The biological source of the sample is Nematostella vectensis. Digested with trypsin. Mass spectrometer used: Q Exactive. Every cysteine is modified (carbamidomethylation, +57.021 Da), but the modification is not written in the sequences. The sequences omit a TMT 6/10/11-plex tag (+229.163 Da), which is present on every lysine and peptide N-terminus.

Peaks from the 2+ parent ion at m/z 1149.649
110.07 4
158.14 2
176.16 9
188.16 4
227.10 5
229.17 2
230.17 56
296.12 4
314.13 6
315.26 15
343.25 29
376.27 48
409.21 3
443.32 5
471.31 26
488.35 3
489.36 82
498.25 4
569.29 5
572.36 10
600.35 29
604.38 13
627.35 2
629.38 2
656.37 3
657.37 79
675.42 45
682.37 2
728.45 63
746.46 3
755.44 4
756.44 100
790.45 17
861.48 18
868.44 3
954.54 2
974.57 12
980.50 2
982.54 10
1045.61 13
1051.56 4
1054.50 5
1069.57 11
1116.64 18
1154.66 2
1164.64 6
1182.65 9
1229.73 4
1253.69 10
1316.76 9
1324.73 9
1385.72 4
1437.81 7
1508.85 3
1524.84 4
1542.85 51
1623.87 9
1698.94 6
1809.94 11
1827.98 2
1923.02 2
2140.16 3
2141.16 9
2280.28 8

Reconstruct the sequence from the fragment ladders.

Neutral precursor mass: 2297.283 Da, from m/z 1149.649 at charge 2+.

Here is the y series, read from the C-terminus and starting from water plus a proton (19.018):
y1 376.27: +357.25 = K(+229.16)
y2 489.36: +113.09 = L/I
y3 604.38: +115.02 = D
y4 675.42: +71.04 = A
y5 790.45: +115.03 = D
y6 861.48: +71.03 = A
y7 974.57: +113.09 = L/I
y8 1045.61: +71.04 = A
y9 1116.64: +71.03 = A
y10 1229.73: +113.09 = L/I
y11 1316.76: +87.03 = S
y13 1542.85: +226.09 = a gap that fits E + P (order open)
y? 1698.94: +156.09 = a gap that fits R, or G + V (order open)
y? 1827.98: +129.04 = E
From: last y ion; to: whole peptide (MH+); difference: 470.31 = a gap that fits L/I + Q, after taking off the terminal +229.16 (order open)

b series read N-terminus first; origin at a proton (1.007):
b1 343.25: +342.24 = L/I with the terminal +229.16
b2 471.31: +128.06 = Q
b3 600.35: +129.04 = E
b4 657.37: +57.02 = G
b5 756.44: +99.07 = V
b7 982.54: +226.10 = a gap that fits E + P (order open)
b8 1069.57: +87.03 = S
b9 1182.65: +113.08 = L/I
b10 1253.69: +71.04 = A
b11 1324.73: +71.04 = A
b12 1437.81: +113.08 = L/I
b13 1508.85: +71.04 = A
b14 1623.87: +115.02 = D
b? 1809.94: +186.07 = a gap that fits W, or A + D, or E + G (order open)
b? 1923.02: +113.08 = L/I
From the last b ion to the whole peptide (MH+, less water): 357.26 = K(+229.16)

Sequence with mass gaps: LQEGV[226.10 Da]SLAALADADLK. L is written for L/I.

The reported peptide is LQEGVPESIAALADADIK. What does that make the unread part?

Gap 226.10 -> PE (226.095)
Total: 2297.288 Da calculated, 2297.283 Da from the precursor.

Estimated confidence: 0.99
Assignments:
m/z 376.27: y1
m/z 489.36: y2
m/z 604.38: y3
m/z 675.42: y4
m/z 790.45: y5
m/z 861.48: y6
m/z 974.57: y7
m/z 1045.61: y8
m/z 1116.64: y9
m/z 1229.73: y10
m/z 1316.76: y11
m/z 1542.85: y13
m/z 1698.94: y15
m/z 1827.98: y16
m/z 343.25: b1
m/z 471.31: b2
m/z 600.35: b3
m/z 657.37: b4
m/z 756.44: b5
m/z 982.54: b7
m/z 1069.57: b8
m/z 1182.65: b9
m/z 1253.69: b10
m/z 1324.73: b11
m/z 1437.81: b12
m/z 1508.85: b13
m/z 1623.87: b14
m/z 1809.94: b16
m/z 1923.02: b17
m/z 1524.84: y13-H2O
m/z 1051.56: b8-H2O
m/z 1164.64: b9-H2O
m/z 315.26: a1
m/z 443.32: a2
m/z 572.36: a3
m/z 629.38: a4
m/z 728.45: a5
m/z 954.54: a7
m/z 1154.66: a9
m/z 227.10: int. PE
m/z 296.12: int. PES-H2O
m/z 314.13: int. PES
m/z 498.25: int. PESIA
m/z 569.29: int. PESIAA
m/z 230.17: intact tag